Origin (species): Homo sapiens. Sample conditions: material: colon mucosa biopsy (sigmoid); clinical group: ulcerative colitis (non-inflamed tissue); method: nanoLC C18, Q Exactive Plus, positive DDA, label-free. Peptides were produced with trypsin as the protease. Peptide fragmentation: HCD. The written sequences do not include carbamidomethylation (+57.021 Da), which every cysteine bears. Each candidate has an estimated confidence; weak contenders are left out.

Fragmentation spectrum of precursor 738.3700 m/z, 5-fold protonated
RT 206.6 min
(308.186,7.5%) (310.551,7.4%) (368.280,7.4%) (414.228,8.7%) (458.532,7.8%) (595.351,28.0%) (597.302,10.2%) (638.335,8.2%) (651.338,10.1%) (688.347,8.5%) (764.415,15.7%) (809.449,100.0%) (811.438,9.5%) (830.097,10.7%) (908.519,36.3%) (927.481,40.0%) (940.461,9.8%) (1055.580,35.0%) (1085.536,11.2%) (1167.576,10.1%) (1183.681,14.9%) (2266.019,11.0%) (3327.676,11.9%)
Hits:
- LVRPEVDVMCTAFHDN(deam)EETFLKKYLYEIAR | tentative
- LVRPEVDVMCTAFHDNEETFLKKYLYEIAR selected as M+1 | speculative
Either deamidation, or the instrument picked a heavier isotope.
Protein match: Albumin (ALB, P02768); Residues: 139-168
Fragment matches for the first candidate: {"b5": 595.35, "y5": 651.34, "y6": 764.42, "b7": 809.45, "b8": 908.52, "y7": 927.48, "y8": 1055.58, "y17^2": 1085.54, "y9": 1183.68}